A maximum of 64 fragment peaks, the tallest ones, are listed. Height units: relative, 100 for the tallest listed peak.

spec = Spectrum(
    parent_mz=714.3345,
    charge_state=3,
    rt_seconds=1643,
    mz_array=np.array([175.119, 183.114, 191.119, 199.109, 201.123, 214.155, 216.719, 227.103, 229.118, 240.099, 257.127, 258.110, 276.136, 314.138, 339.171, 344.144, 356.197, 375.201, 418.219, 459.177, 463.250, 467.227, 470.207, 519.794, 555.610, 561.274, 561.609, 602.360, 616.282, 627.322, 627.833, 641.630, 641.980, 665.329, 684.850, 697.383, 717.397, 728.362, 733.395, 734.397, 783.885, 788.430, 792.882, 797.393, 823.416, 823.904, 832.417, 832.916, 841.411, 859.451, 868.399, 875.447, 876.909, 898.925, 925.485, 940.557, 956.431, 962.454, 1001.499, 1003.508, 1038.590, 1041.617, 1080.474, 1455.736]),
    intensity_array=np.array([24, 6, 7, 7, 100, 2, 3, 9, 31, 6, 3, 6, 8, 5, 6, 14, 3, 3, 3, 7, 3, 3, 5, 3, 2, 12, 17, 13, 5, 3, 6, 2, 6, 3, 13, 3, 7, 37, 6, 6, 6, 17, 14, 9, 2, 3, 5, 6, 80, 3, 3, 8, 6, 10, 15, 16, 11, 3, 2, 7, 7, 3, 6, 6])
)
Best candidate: FAGIC[Carbamidomethyl]HSDIHQAKEEWGR
Assignment confidence: 0.90
Chemical formula: C93H137N29O28S; Monoisotopic mass: 2139.9909 Da; Error: -4.3 ppm; Explained intensity: 19%; Protein match: alcohol dehydrogenase (NADP(+)) (adhA, Q0RJ18); Organism: Frankia alni; Measured neutral mass: 2139.982 Da; Stretches of unproven order: F1-G3, C5-H6, I9-H10, A12-E15, W16-G17
Identified fragments: 175.119 -> y(1); 418.219 -> y(3); 875.447 -> y(7); 1003.508 -> y(8); 627.322 -> y(10)++; 684.850 -> y(11)++; 1455.736 -> y(12); 728.362 -> y(12)++; 876.909 -> y(14)++; 276.136 -> b(3); 868.399 -> y(14)-NH3++; 191.119 -> a(2)
Probably co-isolated: DLDDPESGGSELHADKVAER/3 at m/z 714.00, with 375.201 -> y(3); 459.177 -> b(4); 717.397 -> y(6); 788.430 -> y(7)

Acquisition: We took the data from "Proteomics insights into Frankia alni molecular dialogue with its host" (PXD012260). Sample: Frankia alni ACN14a. Sample details: strain: ACN14a. Digest: trypsin. The mass spectrometer was Q Exactive.